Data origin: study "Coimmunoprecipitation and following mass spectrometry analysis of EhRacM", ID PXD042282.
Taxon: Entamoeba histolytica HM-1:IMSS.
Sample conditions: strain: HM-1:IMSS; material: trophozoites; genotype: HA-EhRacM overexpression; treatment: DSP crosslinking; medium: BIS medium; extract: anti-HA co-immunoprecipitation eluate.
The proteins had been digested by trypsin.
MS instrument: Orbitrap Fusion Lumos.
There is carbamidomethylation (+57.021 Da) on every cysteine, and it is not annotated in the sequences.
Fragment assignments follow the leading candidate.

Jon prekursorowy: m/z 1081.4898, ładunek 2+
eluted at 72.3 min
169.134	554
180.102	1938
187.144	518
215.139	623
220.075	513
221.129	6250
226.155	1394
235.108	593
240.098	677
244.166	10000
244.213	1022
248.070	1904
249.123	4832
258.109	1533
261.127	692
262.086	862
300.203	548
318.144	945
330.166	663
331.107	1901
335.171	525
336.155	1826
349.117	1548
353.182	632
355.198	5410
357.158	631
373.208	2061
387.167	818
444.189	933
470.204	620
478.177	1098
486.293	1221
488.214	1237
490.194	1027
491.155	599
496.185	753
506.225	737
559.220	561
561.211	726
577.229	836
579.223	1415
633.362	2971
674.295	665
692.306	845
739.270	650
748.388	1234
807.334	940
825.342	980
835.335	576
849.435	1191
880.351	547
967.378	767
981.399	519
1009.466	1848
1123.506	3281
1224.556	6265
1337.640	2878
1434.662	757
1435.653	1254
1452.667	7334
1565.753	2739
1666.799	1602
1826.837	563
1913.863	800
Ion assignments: y2 +PK = 244.166, y3 +E = 373.208, y4 +I = 486.293, y5 +F = 633.362, y6 +D = 748.388, y7 +T = 849.435, y8 +C = 1009.466, y9 +N = 1123.506, y10 +T = 1224.556, y11 +L = 1337.640, y12 +D = 1452.667, y13 +I = 1565.753, y14 +T = 1666.799, y15 +C = 1826.837, y16 +S = 1913.863, b2 +TF = 249.123, b3 +S = 336.155, b4 +C = 496.185, b7 +TID = 825.342, y2-H2O = 226.155, y3-H2O = 355.198, y12-H2O = 1434.662, y12-NH3 = 1435.653, b3-H2O = 318.144, b4-H2O = 478.177, b5-H2O = 579.223, b6-H2O = 692.306, b7-H2O = 807.334, a2 = 221.129, internal TI-CO = 187.144, internal TI = 215.139, internal SC-CO = 220.075, internal FS = 235.108, internal SC = 248.070, internal CT = 262.086, internal TID = 330.166, internal SCT-H2O = 331.107, internal SCT = 349.117, internal CTID = 490.194, internal NCTD = 491.155
Ranked matches:
* TFSCTIDLTNCTDFIEPK (near certain)
PTMs: only the fixed ones
Precursor error: -2.6 ppm
Precursor neutral mass: 2160.965 Da